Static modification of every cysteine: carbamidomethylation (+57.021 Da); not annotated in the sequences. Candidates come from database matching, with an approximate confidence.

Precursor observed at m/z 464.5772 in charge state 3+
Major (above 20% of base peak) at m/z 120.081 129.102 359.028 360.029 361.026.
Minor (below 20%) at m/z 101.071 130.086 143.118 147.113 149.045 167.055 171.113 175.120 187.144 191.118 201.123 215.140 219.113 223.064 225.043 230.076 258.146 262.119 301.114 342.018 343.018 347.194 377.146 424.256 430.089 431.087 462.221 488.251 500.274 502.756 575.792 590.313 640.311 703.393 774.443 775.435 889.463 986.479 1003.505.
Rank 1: LGAFNDALKDAEK, confident
Mods: none; Calculated mass: 1390.7092 Da; Precursor error: +0.4 ppm; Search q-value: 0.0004; Protein: Stress-induced protein sti1 (LMXM_08_1110, E9AMI1); Species: Leishmania mexicana
Assigned peaks: [(120.081, "F immonium"), (129.102, "y1-H2O"), (130.086, "y1-NH3"), (143.118, "a2"), (147.113, "y1"), (171.113, "b2"), (191.118, "int. AF-CO"), (219.113, "int. AF"), (230.076, "int. ND"), (258.146, "y2-H2O"), (262.119, "int. FN"), (301.114, "int. NDA"), (347.194, "y3"), (377.146, "int. FND"), (462.221, "y4"), (575.792, "y10 2+"), (590.313, "y5"), (703.393, "y6"), (774.443, "y7"), (889.463, "y8"), (986.479, "y9-NH3"), (1003.505, "y9")]

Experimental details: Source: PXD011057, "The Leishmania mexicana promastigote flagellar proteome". Sample source (organism): Leishmania mexicana MHOM/GT/2001/U1103. The study defines the protein composition of the Leishmania mexicana promastigote flagellum. Promastigotes were deflagellated by calcium shock and mechanical shearing; isolated flagella and deflagellated cell bodies were each split into detergent-soluble and detergent-insoluble fractions, and the four fractions were compared by label-free spectral index quantitation (SINQ) to find proteins enriched in each. The protease used was trypsin. The instrument in this experiment was Q Exactive.